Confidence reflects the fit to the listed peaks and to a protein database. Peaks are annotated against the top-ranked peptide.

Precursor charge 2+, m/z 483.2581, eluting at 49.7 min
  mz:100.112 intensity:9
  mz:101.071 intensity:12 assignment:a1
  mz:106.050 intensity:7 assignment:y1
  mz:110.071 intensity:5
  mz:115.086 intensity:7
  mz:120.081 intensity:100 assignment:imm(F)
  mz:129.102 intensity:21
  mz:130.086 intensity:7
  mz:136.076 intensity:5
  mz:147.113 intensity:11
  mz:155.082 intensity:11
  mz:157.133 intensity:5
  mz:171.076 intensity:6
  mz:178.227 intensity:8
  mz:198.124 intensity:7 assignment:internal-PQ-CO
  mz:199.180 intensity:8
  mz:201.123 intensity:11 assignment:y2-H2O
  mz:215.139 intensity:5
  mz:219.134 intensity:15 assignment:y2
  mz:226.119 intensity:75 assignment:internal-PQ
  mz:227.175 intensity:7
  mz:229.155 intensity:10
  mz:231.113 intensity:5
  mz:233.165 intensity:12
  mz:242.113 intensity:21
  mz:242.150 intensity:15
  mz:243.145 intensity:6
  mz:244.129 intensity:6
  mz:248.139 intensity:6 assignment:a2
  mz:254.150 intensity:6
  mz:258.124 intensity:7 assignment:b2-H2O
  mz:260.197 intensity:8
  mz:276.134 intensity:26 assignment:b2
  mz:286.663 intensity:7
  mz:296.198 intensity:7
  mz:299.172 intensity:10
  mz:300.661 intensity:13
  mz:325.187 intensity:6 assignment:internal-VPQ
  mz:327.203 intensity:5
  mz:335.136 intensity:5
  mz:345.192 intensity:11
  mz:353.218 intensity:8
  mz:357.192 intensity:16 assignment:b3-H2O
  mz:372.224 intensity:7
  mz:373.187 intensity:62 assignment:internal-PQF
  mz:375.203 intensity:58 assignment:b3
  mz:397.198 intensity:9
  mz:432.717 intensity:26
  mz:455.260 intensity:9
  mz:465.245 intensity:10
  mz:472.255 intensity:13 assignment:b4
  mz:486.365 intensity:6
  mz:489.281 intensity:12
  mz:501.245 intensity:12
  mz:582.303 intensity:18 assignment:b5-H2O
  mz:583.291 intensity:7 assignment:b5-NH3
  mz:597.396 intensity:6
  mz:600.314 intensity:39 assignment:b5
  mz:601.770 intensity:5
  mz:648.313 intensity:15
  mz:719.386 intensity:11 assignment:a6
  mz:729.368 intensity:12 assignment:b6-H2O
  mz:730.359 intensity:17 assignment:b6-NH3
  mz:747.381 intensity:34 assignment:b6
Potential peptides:
1. QFVPQFIS - 0.99
Modified residues: none
Chemical formula: C47H68N10O12
Calculated mass: 964.5018 Da
Error: -0.2 ppm
Explained intensity: 59%
Cleavages seen: 6 of 7
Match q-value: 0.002
Protein match: Collagen alpha-2(VI) chain (COL6A2, P12110)
Position in protein: 72-79
Organism: Homo sapiens
Measured neutral mass: 964.502 Da
Peptide ends: one end was not made by the enzyme
Residues whose order the peaks leave open: Q1-F2

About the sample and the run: Sample: Homo sapiens. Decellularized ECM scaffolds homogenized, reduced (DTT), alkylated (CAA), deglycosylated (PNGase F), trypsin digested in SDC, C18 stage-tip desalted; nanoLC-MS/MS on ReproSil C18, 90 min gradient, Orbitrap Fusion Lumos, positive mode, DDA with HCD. Digestion protease: trypsin. The peptide ions were fragmented by HCD; the mass spectrometer was Orbitrap Fusion Lumos.